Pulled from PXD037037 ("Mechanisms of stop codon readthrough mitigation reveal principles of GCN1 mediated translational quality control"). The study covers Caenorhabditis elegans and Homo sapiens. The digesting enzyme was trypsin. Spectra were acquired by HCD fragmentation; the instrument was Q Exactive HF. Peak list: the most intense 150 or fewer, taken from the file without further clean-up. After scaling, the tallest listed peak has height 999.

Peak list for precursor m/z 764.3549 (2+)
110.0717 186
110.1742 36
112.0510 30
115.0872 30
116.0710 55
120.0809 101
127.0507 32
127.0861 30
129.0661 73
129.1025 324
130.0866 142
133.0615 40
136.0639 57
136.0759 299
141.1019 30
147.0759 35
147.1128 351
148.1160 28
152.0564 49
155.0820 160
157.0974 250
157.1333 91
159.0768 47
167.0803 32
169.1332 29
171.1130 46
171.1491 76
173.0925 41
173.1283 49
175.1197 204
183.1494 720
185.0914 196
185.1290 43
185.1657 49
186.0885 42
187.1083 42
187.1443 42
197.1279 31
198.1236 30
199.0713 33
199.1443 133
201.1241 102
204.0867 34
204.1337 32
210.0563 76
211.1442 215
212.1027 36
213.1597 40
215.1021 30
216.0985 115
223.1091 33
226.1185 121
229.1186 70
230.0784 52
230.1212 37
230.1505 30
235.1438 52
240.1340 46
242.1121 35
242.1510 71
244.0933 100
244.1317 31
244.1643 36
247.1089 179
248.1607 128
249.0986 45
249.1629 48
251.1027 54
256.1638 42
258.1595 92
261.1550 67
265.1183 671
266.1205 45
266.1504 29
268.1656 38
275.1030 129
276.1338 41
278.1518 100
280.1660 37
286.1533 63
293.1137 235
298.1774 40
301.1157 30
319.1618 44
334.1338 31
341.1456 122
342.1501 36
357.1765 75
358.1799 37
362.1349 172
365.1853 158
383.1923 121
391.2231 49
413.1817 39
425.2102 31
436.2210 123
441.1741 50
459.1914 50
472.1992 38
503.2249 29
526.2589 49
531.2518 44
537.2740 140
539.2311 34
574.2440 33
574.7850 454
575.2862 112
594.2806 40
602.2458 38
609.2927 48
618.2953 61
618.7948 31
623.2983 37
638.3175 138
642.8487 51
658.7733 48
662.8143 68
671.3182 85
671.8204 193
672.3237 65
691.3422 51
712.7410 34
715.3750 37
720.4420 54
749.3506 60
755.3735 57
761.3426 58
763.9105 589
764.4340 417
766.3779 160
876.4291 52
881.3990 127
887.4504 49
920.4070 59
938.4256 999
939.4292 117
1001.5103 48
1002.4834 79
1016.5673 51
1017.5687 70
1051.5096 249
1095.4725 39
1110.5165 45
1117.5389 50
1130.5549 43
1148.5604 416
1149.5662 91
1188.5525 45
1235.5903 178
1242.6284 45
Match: EYSPIGDQTTASMK (almost certain)
Calculated monoisotopic mass: 1526.6923 Da
Intensity explained: 57%
Backbone bonds with an ion: 12 of 13
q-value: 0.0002
Order not shown by the fragments: E1-Y2
Fragment ions: 938.4256 [y(9)] | 183.1494 [int(PI-CO)] | 265.1183 [a(2)] | 574.7850 [y(11)^2] | 1148.5604 [y(11)] | 147.1128 [y(1)] | 129.1025 [y(1)-H2O] | 136.0759 [imm. Y] | 157.0974 [int(SP-CO)] | 1051.5096 [y(10)] | 293.1137 [b(2)] | 211.1442 [int(PI)] | 185.0914 [int(SP)] | 1235.5903 [y(12)] | 362.1349 [b(3)-H2O] | 766.3779 [y(7)] | 155.0820 [int(TA-H2O)] | 365.1853 [y(3)] | 130.0866 [y(1)-NH3] | 537.2740 [y(5)] | 638.3175 [y(6)] | 275.1030 [b(2)-H2O] | 881.3990 [y(8)] | 436.2210 [y(4)] | 383.1923 [int(PIGD)] | 939.4292 [y(9) 13C] | 216.0985 [int(DQ-CO)] | 575.2862 [y(11)^2 13C] | 278.1518 [y(2)] | 244.0933 [int(DQ)] | 1149.5662 [y(11) 13C] | 618.2953 [y(12)^2] | 749.3506 [y(7)-NH3] | 920.4070 [y(9)-H2O] | 251.1027 [int(YS)] | 459.1914 [b(4)-H2O] | 526.2589 [y(10)^2] | 609.2927 [y(12)-H2O^2] | 159.0768 [int(AS)] | 171.1130 [int(IG)] | 266.1205 [a(2) 13C] | 1130.5549 [y(11)-H2O] | 173.0925 [int(TA)] | 298.1774 [int(SPI)] | 268.1656 [int(PIG)] | 280.1660 [int(SPI-H2O)] | 223.1091 [int(YS-CO)] | 167.0803 [int(SP-H2O)] | 618.7948 [y(12)^2 13C] | 301.1157 [int(GDQ)] | 148.1160 [y(1) 13C]